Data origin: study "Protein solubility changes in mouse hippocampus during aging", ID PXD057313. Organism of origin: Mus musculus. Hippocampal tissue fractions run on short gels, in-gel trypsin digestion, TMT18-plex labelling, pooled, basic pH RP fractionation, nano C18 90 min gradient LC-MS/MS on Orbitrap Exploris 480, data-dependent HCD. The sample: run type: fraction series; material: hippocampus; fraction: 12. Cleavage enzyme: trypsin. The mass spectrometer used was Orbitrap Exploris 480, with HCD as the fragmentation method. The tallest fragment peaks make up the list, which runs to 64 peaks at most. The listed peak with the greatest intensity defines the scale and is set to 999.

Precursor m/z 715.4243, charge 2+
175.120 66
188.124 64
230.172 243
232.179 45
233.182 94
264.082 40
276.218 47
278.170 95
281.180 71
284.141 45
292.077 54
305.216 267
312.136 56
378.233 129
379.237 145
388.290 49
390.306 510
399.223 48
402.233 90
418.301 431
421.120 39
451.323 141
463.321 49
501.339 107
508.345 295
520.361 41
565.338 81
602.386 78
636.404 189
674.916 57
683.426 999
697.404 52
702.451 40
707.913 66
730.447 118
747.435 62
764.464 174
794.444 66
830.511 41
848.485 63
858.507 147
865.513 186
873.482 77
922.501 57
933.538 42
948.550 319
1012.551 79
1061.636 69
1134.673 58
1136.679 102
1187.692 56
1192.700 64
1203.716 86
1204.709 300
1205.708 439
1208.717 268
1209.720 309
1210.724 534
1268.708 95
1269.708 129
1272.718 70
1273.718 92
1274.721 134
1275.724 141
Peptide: [+304.2071]-IM[+15.9949]TQQGK[+304.2071], probability 0.99
Mods: a TMTpro tag on the N-terminus, oxidation on M2 and a TMTpro tag on K7; Formula: C49[13C]14H110N12[15N]4O18S; Mass error: +5.9 ppm; Matched intensity: 47%; From protein: Nitric oxide synthase 1 (Nos1, Q9Z0J4); Position in protein: 1365-1371; Measured neutral mass: 1428.834 Da
Peak assignments: 305.216 is tag ion; 390.306 is a1+; 418.301 is b1+; 451.323 is y1+; 501.339 is b2-CH4SO+; 508.345 is y2+; 565.338 is b2+; 602.386 is b3-CH4SO+; 636.404 is y3+; 683.426 is parent-CH4SO++; 730.447 is b4-CH4SO+; 747.435 is y4-NH3+; 764.464 is y4+; 794.444 is b4+; 848.485 is y5-NH3+; 858.507 is b5-CH4SO+; 865.513 is y5+; 922.501 is b5+; 948.550 is y6-CH4SO+; 1012.551 is y6+